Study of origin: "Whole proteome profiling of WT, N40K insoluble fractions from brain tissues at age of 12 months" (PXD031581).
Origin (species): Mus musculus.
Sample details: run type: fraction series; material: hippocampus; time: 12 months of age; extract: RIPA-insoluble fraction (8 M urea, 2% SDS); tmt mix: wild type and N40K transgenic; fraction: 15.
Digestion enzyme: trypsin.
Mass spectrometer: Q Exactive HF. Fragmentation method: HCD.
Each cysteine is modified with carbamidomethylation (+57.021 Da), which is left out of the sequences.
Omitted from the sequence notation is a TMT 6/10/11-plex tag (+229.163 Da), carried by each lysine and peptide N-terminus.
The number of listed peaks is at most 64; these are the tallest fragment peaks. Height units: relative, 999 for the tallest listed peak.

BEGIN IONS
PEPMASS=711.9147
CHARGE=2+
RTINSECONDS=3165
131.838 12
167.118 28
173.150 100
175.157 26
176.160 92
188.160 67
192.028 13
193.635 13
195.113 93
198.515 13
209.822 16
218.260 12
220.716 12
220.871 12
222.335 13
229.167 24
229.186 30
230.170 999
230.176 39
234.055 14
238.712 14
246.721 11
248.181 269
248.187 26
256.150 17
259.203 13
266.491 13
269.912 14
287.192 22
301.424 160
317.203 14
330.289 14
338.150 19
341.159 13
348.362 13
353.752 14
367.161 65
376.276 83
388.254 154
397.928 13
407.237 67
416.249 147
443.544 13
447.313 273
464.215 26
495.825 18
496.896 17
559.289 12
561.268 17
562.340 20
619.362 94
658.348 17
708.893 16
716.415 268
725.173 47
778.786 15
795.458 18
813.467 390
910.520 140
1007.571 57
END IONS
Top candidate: WPPPPGDAK
Assignment confidence: 99%
Other contenders: none
Formula: C62[13C]8H105N13[15N]2O16; Theoretical neutral mass: 1421.8073 Da; Cleavages seen: 8 of 8; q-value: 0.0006; Species: Mus musculus; Neutral mass: 1421.815 Da; Order not shown by the fragments: none
Peak assignments: y1 +K 376.28, y2 +A 447.31, y3 +D 562.34, y4 +G 619.36, y5 +P 716.42, y6 +P 813.47, y6(2+) 407.24, y7 +P 910.52, y8 +P 1007.57, b1 +W 416.25, y6-18 795.46, a1 388.25, int(PP-28) 167.12, int(PP) 195.11, int(PPGD) 367.16, int(PPPGD) 464.22, int(PPPPGD) 561.27, intact tag 230.17